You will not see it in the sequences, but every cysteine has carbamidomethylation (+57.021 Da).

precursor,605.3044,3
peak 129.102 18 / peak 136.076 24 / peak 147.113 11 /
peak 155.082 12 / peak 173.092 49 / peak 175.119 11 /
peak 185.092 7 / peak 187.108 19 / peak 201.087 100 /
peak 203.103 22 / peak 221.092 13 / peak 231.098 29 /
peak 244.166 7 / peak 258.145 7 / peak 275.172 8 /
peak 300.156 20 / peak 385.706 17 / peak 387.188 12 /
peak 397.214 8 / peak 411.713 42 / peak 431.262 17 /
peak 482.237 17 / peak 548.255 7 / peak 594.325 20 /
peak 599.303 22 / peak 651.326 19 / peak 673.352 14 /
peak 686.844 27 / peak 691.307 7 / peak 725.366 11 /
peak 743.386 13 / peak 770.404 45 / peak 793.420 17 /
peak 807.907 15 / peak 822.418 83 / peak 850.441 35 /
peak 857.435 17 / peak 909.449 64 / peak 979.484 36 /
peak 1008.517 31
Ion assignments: y1 (175.119); y10++ (651.326); y11++ (686.844); y12++ (743.386); y13++ (807.907); precursor-H2O+++ (599.303)
Best candidate: QAELAAQK[Propionyl]AREEEER (30%)
Neutral mass: 1812.891 Da

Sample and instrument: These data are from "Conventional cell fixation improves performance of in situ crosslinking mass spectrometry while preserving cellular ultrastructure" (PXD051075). Organisms in this study: Escherichia coli and Homo sapiens. Sample conditions: strain: A549; material: cells; treatment: 4% formaldehyde fixation; dose: 1 mM labeling reagent; time: 30 min labeling; medium: Ham's F-12K with 10% FBS. The proteins were cleaved with trypsin. Fragmentation: HCD; instrument: Orbitrap Eclipse.